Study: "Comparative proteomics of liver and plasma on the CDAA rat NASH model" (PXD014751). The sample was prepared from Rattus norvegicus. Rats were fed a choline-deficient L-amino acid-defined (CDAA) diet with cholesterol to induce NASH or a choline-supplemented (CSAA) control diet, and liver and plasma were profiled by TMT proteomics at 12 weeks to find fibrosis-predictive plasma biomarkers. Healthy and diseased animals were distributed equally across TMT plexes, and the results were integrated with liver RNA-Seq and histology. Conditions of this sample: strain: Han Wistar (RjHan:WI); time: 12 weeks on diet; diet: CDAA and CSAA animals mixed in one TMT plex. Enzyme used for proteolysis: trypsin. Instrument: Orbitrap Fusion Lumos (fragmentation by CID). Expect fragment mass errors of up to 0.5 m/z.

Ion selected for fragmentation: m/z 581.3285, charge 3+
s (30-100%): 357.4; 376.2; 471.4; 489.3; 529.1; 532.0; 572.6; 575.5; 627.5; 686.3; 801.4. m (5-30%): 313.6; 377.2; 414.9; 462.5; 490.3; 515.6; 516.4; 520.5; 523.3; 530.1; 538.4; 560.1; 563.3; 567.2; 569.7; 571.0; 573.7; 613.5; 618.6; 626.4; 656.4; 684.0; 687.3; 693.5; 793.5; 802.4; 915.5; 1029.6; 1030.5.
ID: (+229.16)-EVLDN(+0.98)LDSHLK(+229.16)
Confidence: 98%
Precursor error: -1.5 ppm | Share of listed intensity explained: 61% | Taxon: Rattus norvegicus | Residues the ladder does not order: E1-D4
Matched peaks: 357.4 is y4^2, 376.2 is y1, 377.2 is y1 M+1, 414.9 is y5^2, 471.4 is y6^2, 489.3 is y2, 490.3 is y2 M+1, 529.1 is y7^2, 575.5 is p-H2O^3, 626.4 is y3, 627.5 is b9^2, 684.0 is b10^2, 686.3 is b4, 687.3 is b4 M+1, 801.4 is b5, 802.4 is b5 M+1, 1029.6 is b7, 1030.5 is b7 M+1